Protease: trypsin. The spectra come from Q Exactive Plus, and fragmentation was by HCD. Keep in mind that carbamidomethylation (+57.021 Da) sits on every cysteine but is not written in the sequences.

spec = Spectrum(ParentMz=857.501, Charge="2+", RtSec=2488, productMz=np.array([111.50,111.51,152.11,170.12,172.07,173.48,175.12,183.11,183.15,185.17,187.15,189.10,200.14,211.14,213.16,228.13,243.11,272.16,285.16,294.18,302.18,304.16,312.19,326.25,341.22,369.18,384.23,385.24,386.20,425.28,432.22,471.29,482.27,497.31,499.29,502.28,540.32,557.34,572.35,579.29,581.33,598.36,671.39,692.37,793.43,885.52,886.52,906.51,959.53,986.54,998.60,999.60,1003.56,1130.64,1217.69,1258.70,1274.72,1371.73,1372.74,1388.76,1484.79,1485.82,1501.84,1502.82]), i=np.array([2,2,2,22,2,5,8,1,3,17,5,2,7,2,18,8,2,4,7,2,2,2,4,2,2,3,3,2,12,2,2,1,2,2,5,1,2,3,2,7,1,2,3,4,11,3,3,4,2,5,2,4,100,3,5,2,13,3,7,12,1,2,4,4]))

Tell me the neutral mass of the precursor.
1712.987 Da, i.e. (m/z − 1.00728) × 2.

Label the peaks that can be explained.
y_1 175.12, y_2 304.16, y_3 432.22, y_4 579.29, y_5 692.37, y_6 793.43, y_7 906.51, y_8 1003.56, y_8(2+) 502.28, y_9 1217.69, y_10 1274.72, y_11 1388.76, y_12 1501.84, b_2 213.16, b_3 326.25, b_5 497.31, y_8-NH3 986.54, y_11-NH3 1371.73, a_2 185.17, internal NG 172.07, internal PI-CO 183.15, internal IN-CO 200.14, internal PI 211.14, internal IN 228.13, internal GK(hib) 272.16, internal ING 285.16, internal VING 384.23, internal NGK(hib) 386.20, internal K(hib)PI 425.28, internal INGK(hib) 499.29

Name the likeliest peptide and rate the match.
LVINGK(hib)PITIFQER (confidence 0.90)

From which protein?
Glyceraldehyde-3-phosphate dehydrogenase (Gapdh, P16858), residues 65 to 78 (other genes whose proteins hold it: 2).

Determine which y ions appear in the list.
y1, y2, y3, y4, y5, y6, y7, y8, y9, y10, y11 and y12.

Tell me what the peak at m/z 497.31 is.
Assignment for m/z 497.31: b_5, i.e. the first 5 residues (LVING), charge 1+.

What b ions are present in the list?
b2, b3 and b5.